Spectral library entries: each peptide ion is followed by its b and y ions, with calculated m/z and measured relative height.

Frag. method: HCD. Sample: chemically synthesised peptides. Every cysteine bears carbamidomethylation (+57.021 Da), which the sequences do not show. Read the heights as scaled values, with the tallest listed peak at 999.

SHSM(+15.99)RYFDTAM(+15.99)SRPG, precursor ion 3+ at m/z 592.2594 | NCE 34
173.092;180 "y2"
225.098;999 "b2"
282.134;20 "y5++"
308.137;30 "b5++"
312.130;70 "b3"
329.193;40 "y3"
389.669;40 "b6++"
416.225;120 "y4"
463.203;50 "b7++"
520.716;120 "b8++"
563.261;180 "y5"
606.759;30 "b10++"
634.298;80 "y6"
658.806;40 "y11++"
732.324;40 "y12++"
735.345;210 "y7"
775.840;270 "y13++"
850.372;70 "y8"
997.441;30 "y9"

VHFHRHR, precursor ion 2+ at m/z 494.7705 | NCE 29
175.119;999 "y1"
237.135;669 "b2"
312.178;280 "y2"
376.707;250 "y5++"
384.203;110 "b3"
445.236;400 "y6++"
605.338;90 "y4"
677.363;270 "b5"
752.406;230 "y5"
814.422;390 "b6"

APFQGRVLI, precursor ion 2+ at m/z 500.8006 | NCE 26
132.102;80 "y1"
169.097;200 "b2"
245.186;90 "y2"
316.166;70 "b3"
329.177;10 "b6++"
378.711;50 "b7++"
416.756;120 "y7++"
435.253;180 "b8++"
444.224;30 "b4"
465.282;999 "y8++"
500.355;210 "y4"
557.377;290 "y5"
657.347;20 "b6"
685.436;310 "y6"
756.415;90 "b7"
832.504;500 "y7"
869.499;60 "b8"
929.557;40 "y8"

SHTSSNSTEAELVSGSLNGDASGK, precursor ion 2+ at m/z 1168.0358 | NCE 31
204.134;150 "y2"
225.098;999 "b2"
291.166;220 "y3"
326.146;350 "b3"
362.203;310 "y4"
534.252;310 "y6"
614.253;110 "b6"
648.295;270 "y7"
761.379;160 "y8"
848.411;130 "y9"
905.432;270 "y10"
931.375;220 "b9"
992.464;689 "y11"
1002.412;130 "b10"
1091.533;240 "y12"
1131.455;180 "b11"
1244.539;210 "b12"
1333.659;140 "y14"
1343.607;310 "b13"
1404.697;150 "y15"

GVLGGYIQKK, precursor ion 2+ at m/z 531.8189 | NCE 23
147.113;60 "y1"
157.097;130 "b2"
270.181;120 "b3"
275.208;30 "y2"
327.203;50 "b4"
397.232;110 "y7++"
453.774;999 "y8++"
503.308;20 "y9++"
516.350;30 "y4"
679.414;30 "y5"
736.435;130 "y6"
788.430;40 "b8"
793.457;539 "y7"
906.541;290 "y8"
916.525;30 "b9"

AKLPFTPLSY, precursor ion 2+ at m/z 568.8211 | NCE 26
182.081;719 "y1"
200.139;569 "b2"
269.113;999 "y2"
313.223;320 "b3"
378.226;130 "b7++"
382.197;30 "y3"
410.276;50 "b4"
434.768;60 "b8++"
478.284;150 "b9++"
479.250;839 "y4"
557.345;200 "b5"
580.298;280 "y5"
658.392;569 "b6"
727.366;20 "y6"
755.445;50 "b7"
824.419;529 "y7"
868.529;869 "b8"
937.503;789 "y8"
955.561;609 "b9"
1065.598;10 "y9"